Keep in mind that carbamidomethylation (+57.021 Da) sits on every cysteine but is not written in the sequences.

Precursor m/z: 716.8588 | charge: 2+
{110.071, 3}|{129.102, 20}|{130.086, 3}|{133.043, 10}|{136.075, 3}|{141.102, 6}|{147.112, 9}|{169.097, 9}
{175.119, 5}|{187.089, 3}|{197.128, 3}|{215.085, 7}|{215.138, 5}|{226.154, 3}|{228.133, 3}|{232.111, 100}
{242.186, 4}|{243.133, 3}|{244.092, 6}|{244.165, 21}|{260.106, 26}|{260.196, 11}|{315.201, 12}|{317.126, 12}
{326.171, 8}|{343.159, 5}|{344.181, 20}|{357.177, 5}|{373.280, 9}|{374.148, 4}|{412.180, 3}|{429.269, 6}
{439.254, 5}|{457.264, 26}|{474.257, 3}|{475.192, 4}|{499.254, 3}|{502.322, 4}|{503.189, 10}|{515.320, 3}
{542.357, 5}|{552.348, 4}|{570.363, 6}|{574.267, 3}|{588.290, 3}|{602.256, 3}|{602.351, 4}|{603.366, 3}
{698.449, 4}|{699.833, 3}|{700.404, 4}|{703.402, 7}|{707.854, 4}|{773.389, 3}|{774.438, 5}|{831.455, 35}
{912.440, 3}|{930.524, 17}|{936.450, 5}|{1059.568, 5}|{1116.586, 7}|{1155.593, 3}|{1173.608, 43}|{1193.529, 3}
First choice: CVGGEVGATSSLAPK (99%)
Matched intensity: 69% | Cleavages seen: 12 of 14 | Precursor neutral mass: 1431.703 Da | Residues whose order the peaks leave open: C1-V2, S11-L12
Annotation: {"129.102": "y1-H2O", "130.086": "y1-NH3", "133.043": "a1", "141.102": "internal AP-CO", "147.112": "y1", "169.097": "internal AP", "226.154": "y2-H2O", "228.133": "internal VGA", "232.111": "a2", "244.092": "internal GGE", "244.165": "y2", "260.106": "b2", "315.201": "y3", "317.126": "b3", "343.159": "internal VGGE", "357.177": "internal EVGA", "374.148": "b4", "475.192": "a5", "503.189": "b5", "515.320": "y5", "574.267": "a6", "602.256": "b6", "602.351": "y6", "703.402": "y7", "707.854": "prec-H2O++", "774.438": "y8", "831.455": "y9", "930.524": "y10", "1059.568": "y11", "1116.586": "y12", "1155.593": "y13-H2O", "1173.608": "y13"}

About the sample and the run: Biological source: Nasonia vitripennis. Digestion was done with trypsin. Measurements were performed with Q Exactive HF as the instrument.